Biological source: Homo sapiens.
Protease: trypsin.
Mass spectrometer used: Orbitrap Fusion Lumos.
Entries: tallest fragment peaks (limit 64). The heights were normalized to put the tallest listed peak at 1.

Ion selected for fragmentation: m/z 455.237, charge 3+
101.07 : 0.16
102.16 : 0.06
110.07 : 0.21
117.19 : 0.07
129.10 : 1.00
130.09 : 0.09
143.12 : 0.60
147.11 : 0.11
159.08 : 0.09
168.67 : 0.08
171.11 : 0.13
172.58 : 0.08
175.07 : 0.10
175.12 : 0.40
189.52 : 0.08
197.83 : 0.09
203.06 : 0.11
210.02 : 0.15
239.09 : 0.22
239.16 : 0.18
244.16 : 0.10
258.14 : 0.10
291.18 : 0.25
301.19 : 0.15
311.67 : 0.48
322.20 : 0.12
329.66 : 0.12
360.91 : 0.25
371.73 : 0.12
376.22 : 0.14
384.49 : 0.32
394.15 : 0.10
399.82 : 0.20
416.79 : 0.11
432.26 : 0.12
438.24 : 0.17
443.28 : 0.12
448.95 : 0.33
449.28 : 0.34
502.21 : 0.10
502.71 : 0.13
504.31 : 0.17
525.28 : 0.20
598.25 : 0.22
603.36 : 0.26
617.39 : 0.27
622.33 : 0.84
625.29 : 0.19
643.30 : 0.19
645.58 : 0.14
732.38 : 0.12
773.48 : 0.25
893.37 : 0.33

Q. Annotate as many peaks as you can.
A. 147.11 = y1 +K, 244.16 = y2 +P, 301.19 = y3 +G, 438.24 = y4 +H, 525.28 = y5 +S, 622.33 = y6 +P, 311.67 = y6(2+), 643.30 = b6, 129.10 = y1-18, 130.09 = y1-17, 625.29 = b6-18, 175.07 = a2, 101.07 = Imm-Q, 110.07 = Imm-H

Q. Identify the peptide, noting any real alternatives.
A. {"DSQKPSVPSHGPK": "99%"}

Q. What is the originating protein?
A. Ciliary microtubule inner protein 3 (CIMIP3, X6R8D5), residues 4 to 16.

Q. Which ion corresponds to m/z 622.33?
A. Assignment for m/z 622.33: y6, i.e. the last 6 residues (PSHGPK), charge 1+.

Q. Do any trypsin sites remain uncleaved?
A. None were missed.

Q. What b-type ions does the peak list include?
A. b6.